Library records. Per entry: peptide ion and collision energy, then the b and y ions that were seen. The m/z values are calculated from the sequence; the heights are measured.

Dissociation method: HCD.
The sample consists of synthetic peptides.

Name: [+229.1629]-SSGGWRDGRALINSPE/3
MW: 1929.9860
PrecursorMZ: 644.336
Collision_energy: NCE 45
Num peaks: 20
148.060 7 y1
245.113 100 y2
317.202 8 b1
332.145 9 y3
404.234 6 b2
430.732 5 b6^2
461.256 6 b3
488.246 11 b7^2
516.757 4 b8^2
518.277 18 b4
594.807 4 b9^2
630.326 2 b10^2
686.868 2 b11^2
704.357 7 b5
743.410 3 b12^2
800.431 4 b13^2
956.516 4 y9
975.485 1 b7
1032.506 2 b8
1071.543 2 y10

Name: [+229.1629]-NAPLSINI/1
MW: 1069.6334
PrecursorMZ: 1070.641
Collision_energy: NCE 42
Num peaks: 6
246.145 3 y2
344.213 100 b1
415.250 55 b2
512.303 14 b3
625.387 12 b4
712.419 9 b5

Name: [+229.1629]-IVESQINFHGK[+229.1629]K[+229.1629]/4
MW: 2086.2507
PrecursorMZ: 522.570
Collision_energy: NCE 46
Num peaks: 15
309.876 11 y4^3
343.254 77 b1
367.270 6 y2^2
376.276 29 y1
395.781 80 y3^2
442.323 80 b2
464.311 48 y4^2
537.845 19 y5^2
571.365 100 b3
594.866 13 y6^2
658.397 49 b4
786.456 37 b5
790.555 10 y3
899.540 5 b6
1013.583 6 b7

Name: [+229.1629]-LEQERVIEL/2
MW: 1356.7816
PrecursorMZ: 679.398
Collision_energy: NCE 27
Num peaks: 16
261.145 4 y2
343.254 14 b1
374.229 3 y3
443.253 19 b5^2
443.753 5 y7^2
472.297 15 b2
473.297 3 y4
492.787 11 b6^2
549.329 26 b7^2
600.355 6 b3
613.851 100 b8^2
629.398 17 y5
729.398 13 b4
886.499 10 y7
1015.542 12 y8
1097.652 4 b7

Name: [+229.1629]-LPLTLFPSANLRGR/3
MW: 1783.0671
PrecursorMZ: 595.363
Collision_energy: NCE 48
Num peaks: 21
175.119 15 y1
232.140 12 y2
343.254 100 b1
343.706 2 y6^2
387.222 2 y7^2
388.242 2 y3
435.749 15 y8^2
440.307 11 b2
501.326 1 y4
509.283 4 y9^2
553.391 31 b3
615.369 1 y5
616.349 2 y11^2
654.439 36 b4
672.891 1 y12^2
686.406 3 y6
721.417 3 y13^2
767.523 6 b5
773.438 3 y7
870.490 10 y8
1017.559 2 y9

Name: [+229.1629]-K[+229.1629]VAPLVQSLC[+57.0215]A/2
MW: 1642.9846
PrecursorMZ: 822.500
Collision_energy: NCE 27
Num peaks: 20
250.086 63 y2
363.170 10 y3
450.202 5 y4
484.339 25 b5^2
533.873 37 b6^2
578.260 6 y5
587.428 9 b1
597.902 73 b7^2
641.418 100 b8^2
677.329 2 y6
686.497 9 b2
697.960 36 b9^2
757.534 21 b3
777.976 23 b10^2
887.466 4 y8
967.670 8 b5
1066.739 14 b6
1194.797 9 b7
1281.829 5 b8
1394.914 4 b9

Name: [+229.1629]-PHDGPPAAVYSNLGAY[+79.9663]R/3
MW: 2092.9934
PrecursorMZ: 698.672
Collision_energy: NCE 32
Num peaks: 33
175.119 5 y1
290.158 2 b3^2
318.669 12 b4^2
367.195 40 b5^2
415.722 9 b6^2
418.149 3 y2
451.240 59 b7^2
464.282 4 b2
486.759 100 b8^2
489.186 3 y3
512.218 2 y8^2
536.293 31 b9^2
546.207 35 y4
579.309 9 b3
617.825 5 b10^2
636.330 13 b4
659.291 9 y5
661.341 2 b11^2
681.316 1 y12^2
718.362 4 b12^2
729.842 2 y13^2
733.383 2 b5
773.334 12 y6
774.904 3 b13^2
860.366 27 y7
901.473 4 b7
972.510 11 b8
1023.430 26 y8
1071.578 8 b9
1122.498 8 y9
1193.535 5 y10
1264.572 2 y11
1361.625 2 y12